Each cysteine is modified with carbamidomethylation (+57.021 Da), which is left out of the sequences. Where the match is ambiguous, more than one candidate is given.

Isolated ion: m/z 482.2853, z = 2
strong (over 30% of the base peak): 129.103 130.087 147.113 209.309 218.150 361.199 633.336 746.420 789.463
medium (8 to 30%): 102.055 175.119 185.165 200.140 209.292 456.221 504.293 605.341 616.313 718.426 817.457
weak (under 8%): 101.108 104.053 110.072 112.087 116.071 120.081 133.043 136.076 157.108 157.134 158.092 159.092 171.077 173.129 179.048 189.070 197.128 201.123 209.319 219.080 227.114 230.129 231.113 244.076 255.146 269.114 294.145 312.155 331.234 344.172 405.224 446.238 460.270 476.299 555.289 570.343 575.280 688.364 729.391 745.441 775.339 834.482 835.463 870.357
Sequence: RFTVELAK
Posterior probability: 99%
PTMs: none; Calculated mass: 962.5549 Da; Bonds covered: 5 of 7; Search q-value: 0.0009; Neutral mass: 962.556 Da; Residues whose order the peaks leave open: R1-T3
Interpreted peaks:
ion	m/z
immonium K	101.11
immonium E	102.06
immonium R-NH3	112.09
immonium F	120.08
y1-H2O	129.10
y1-NH3	130.09
y1	147.11
y2-H2O	200.14
y2-NH3	201.12
y2	218.15
y3	331.23
b3	405.22
a4	476.30
b4	504.29
a5	605.34
b5-NH3	616.31
b5	633.34
a6	718.43
b6-NH3	729.39
b6	746.42
a7	789.46
b7	817.46

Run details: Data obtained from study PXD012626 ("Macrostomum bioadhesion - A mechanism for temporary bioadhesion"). organism=Macrostomum lignano. Recorded for this sample: strain: DV1; material: tail tissue; extract: deglycosylated. The protease here was trypsin. Instrument: Q Exactive; fragmentation: HCD.